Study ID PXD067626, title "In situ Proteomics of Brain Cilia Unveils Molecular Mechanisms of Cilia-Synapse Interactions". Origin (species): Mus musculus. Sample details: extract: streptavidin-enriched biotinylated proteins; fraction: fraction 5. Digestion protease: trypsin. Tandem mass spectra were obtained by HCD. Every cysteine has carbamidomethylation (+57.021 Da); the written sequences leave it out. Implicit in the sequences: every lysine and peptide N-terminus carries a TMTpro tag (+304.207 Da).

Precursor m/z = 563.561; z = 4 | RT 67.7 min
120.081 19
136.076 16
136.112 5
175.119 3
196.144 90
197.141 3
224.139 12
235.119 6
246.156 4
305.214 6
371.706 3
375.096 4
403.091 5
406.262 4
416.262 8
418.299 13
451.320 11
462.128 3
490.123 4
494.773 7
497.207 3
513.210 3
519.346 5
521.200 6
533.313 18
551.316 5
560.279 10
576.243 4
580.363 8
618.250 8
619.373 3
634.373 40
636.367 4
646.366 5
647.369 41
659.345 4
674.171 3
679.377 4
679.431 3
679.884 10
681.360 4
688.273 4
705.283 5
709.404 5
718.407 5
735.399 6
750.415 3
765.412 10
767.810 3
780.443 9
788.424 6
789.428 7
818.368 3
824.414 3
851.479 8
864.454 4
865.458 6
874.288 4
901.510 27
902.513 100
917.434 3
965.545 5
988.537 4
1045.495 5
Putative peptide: TLDMQSGIIHAAEEK - 99%
Mods: only the fixed ones
Elemental formula: C85[13C]14H165N21[15N]4O31S
Bond coverage: 13 of 14
Source protein: 26S proteasome non-ATPase regulatory subunit 11 (Psmd11, Q8BG32)
Observed mass: 2250.215 Da
Order not shown by the fragments: G7-I8
Marked peaks: 634.373 (b3); 451.320 (y1); 765.412 (b4); 679.884 (y10++); 780.443 (y4); 851.479 (y5); 580.363 (y2); 494.773 (y6++); 735.399 (y11-NH3++); 305.214 (intact tag); 551.316 (y7++); 519.346 (b2); 709.404 (y3); 636.367 (y9++); 406.262 (b1); 988.537 (y6)